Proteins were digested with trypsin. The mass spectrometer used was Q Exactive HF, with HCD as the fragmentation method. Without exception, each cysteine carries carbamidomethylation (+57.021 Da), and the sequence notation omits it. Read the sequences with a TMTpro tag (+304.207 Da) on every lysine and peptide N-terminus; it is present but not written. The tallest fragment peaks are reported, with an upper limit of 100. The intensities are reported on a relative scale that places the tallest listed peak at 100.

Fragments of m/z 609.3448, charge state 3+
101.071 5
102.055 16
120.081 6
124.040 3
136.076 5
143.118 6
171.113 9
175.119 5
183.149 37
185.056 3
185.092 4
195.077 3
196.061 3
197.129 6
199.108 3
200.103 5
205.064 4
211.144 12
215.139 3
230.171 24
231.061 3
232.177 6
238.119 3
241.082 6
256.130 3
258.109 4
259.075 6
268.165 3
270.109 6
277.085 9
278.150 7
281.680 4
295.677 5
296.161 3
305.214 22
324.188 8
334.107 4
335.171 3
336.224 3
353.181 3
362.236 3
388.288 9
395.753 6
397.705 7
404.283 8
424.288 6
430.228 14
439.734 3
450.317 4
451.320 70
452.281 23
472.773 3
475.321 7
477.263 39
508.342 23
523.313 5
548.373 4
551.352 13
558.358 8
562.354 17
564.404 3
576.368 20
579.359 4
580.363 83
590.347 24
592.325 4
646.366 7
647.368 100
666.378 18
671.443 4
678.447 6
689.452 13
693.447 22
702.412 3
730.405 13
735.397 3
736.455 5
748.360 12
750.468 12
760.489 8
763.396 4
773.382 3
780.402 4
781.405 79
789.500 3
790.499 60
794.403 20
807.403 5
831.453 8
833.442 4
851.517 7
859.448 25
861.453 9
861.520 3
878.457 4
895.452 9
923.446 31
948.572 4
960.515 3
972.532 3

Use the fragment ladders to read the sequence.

The precursor, m/z 609.3448 with charge state 3+, has neutral mass 1825.013 Da.

The y series is read from the C-terminus and starts from water plus a proton (19.018):
y1 451.320: +432.302 = K(+304.21)
y2 580.363: +129.043 = E
y3 693.447: +113.084 = L/I
y4 790.499: +97.052 = P
Taking the last y ion from MH+ leaves 1035.52 = residues left unassigned

Here is the b series, read from the N-terminus and starting from a proton (1.007):
b1 362.236: +361.229 = G with the terminal +304.21
b2 477.263: +115.027 = D
b3 590.347: +113.084 = L/I
b4 647.368: +57.021 = G
b5 794.403: +147.035 = M(+15.99)
b6 923.446: +129.043 = E

Given the precursor mass, the b ion at 923.446 and the y ion at 790.499 break bonds that are 113.08 apart: L/I

So the match is GDLGM[Oxidation]EIPIEK, and its mass works out to 1825.015 Da. Note that the steps do not separate L from I.

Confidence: high
What each peak is: 102.055 immonium E; 143.118 int. LG-28; 171.113 int. LG; 183.149 int. IP-28; 205.064 int. GM[Oxidation]; 211.144 int. IP; 259.075 int. M[Oxidation]E-18; 277.085 int. M[Oxidation]E; 281.680 y2-18(2+); 305.214 whole tag; 334.107 int. GM[Oxidation]E; 362.236 b1; 395.753 y4(2+); 451.320 y1; 477.263 b2; 562.354 a3; 580.363 y2; 590.347 b3; 647.368 b4; 666.378 y9-18(2+); 693.447 y3; 730.405 b5-64; 790.499 y4; 794.403 b5; 859.448 b6-64; 895.452 a6; 923.446 b6; 972.532 b7-64